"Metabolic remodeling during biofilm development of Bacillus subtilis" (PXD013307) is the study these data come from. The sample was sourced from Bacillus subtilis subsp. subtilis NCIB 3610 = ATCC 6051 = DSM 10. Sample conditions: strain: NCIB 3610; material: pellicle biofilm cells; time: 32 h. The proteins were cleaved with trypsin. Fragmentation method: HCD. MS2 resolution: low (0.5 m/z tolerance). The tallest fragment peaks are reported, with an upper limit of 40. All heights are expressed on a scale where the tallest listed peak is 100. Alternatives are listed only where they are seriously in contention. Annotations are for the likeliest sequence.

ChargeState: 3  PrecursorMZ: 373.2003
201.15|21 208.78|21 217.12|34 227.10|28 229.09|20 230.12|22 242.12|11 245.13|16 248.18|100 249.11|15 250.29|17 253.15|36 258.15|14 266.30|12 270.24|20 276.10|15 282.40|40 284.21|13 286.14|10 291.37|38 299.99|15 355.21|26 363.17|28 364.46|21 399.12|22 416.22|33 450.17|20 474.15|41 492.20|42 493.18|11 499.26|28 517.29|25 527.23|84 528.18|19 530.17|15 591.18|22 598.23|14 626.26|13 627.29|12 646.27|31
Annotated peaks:
ion	m/z
y2 +TK	248.18
y3 +D	363.17
y4 +E	492.20
y5 +V	591.18
b2 +LR	270.24
b3 +E	399.12
b4 +Q	527.23
b5 +V	626.26
y2-18	230.12
a2	242.12
y4 M+1	493.18
b4 M+1	528.18
Proposed sequence: LREQVEDTK
Certainty: firm
Elemental formula: C46H80N14O18 | Error: +1.4 ppm | Explained intensity: 39% | Cleavages seen: 6 of 8 | Species: Bacillus subtilis | Neutral mass: 1116.579 Da